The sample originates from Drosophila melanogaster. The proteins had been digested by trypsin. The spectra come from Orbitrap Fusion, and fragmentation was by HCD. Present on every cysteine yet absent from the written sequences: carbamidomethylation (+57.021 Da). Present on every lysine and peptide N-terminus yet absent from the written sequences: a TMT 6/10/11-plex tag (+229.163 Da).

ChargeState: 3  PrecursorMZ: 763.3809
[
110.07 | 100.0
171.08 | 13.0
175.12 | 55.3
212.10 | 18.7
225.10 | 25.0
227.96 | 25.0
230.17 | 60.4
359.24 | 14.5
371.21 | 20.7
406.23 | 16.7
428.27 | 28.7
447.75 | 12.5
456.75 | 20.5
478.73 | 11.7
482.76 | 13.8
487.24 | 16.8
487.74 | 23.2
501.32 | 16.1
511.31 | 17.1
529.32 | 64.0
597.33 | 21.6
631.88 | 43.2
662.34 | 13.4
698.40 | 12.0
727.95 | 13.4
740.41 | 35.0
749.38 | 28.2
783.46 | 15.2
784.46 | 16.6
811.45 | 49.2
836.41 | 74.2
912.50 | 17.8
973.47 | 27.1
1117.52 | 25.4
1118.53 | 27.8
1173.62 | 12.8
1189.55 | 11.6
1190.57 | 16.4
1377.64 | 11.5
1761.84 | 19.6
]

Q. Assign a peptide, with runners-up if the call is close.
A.
1) PTTPGGATSTAGSHSSSSEALR (firm)

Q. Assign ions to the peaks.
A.
ion	m/z
imm. H	110.07
y_1	175.12
int. PGG	212.10
int. SH	225.10
whole tag	230.17
y_3	359.24
b_2	428.27
y_9++	487.24
a_3	501.32
b_3-H2O	511.31
b_3	529.32
y_6	662.34
b_6	740.41
y_7	749.38
a_7	783.46
b_7	811.45
y_8	836.41
b_8	912.50
y_9	973.47
y_11	1117.52
y_11 iso1	1118.53

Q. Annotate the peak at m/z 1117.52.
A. The peak at m/z 1117.52 belongs to y_11, i.e. the last 11 residues (GSHSSSSEALR), charge 1+.

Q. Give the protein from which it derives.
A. RE54320p (Dmel\CG14110, Q8SXH1), residues 303 to 324.

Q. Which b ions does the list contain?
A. b2, b3, b6, b7 and b8.